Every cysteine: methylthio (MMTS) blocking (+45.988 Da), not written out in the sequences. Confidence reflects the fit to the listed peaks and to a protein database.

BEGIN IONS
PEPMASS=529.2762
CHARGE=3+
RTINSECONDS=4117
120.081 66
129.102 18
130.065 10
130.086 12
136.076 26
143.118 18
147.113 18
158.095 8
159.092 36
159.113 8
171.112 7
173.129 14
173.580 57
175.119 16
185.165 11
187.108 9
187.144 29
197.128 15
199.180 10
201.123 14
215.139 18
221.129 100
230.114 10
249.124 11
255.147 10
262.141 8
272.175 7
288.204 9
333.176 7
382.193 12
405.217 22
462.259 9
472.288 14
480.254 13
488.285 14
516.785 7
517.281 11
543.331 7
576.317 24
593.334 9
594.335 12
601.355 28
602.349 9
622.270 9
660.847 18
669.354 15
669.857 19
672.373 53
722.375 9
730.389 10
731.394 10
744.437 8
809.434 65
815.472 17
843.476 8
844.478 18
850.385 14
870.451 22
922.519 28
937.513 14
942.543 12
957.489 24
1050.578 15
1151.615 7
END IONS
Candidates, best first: {"TFWTQLHAELSPR": "99%"}
Matched intensity: 50%; Bond coverage: 9 of 12; Precursor neutral mass: 1584.807 Da
Annotation: F immonium 120.081 | y1-NH3 158.095 | W immonium 159.092 | int LS-CO 173.129 | y1 175.119 | int LS 201.123 | a2 221.129 | int TQ 230.114 | b2 249.124 | y2-NH3 255.147 | y2 272.175 | y7++ 405.217 | y4 472.288 | y9-H2O++ 516.785 | y9-NH3++ 517.281 | y10++ 576.317 | y11-NH3++ 660.847 | y11++ 669.354 | y11++ isotope 669.857 | y6 672.373 | y7 809.434 | y8 922.519 | y9 1050.578 | y10 1151.615

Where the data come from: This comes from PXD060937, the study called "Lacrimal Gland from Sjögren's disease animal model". Sample source (organism): Mus musculus. Conditions of this sample: material: lacrimal gland; strain: NOR/LtJ (NOD-derived); health: Sjögren's disease model (dry eye); time: 38 weeks of age; extract: urea lysate, S-Trap tryptic digest. The proteins were cleaved with trypsin. Measured on Orbitrap Fusion ETD (HCD).